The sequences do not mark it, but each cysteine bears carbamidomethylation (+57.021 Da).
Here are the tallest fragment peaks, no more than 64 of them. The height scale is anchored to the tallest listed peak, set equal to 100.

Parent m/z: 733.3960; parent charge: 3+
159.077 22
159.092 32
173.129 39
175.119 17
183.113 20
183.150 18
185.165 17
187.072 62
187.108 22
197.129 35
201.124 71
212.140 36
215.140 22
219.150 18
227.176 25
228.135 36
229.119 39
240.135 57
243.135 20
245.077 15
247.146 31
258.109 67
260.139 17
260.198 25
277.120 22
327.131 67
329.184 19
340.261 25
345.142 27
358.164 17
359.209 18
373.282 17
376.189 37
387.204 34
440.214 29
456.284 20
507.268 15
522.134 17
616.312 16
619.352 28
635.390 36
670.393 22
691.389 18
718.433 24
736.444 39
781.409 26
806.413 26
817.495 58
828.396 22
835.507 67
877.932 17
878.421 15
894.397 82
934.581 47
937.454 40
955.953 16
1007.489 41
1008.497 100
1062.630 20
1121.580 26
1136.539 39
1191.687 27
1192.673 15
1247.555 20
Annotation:
260.198 y2
373.282 y3
619.352 y5
1007.489 y8
1136.539 y9
201.124 b2
635.390 b6
736.444 b7
835.507 b8
934.581 b9
1062.630 b10
1191.687 b11
183.113 b2-H2O
718.433 b7-H2O
817.495 b8-H2O
781.409 b14-H2O^2+
173.129 a2
522.134 int(CDMD)
Top hit: VTLAHLTVVQELCDMDLLK - 0.99
Mods: only the fixed ones
Calculated monoisotopic mass: 2197.1487 Da
Mass error: +8.0 ppm
Cleavages seen: 10 of 18
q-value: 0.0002
From protein: Vitellogenin (NEMVEDRAFT_v1g205229, A7S177)
Position in protein: 487-505
Species: Nematostella vectensis
Neutral mass: 2197.166 Da
Order taken from the database: V1-T2, L3-L6, L12-D14, M15-D16, L18-K19

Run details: Sampled organism(s): Nematostella vectensis. The sample: material: whole polyps (3 females pooled); strain: North Carolina population; treatment: control (20 °C, normal conditions). Protease for the digest: trypsin. Spectra from Q Exactive, fragmentation method HCD.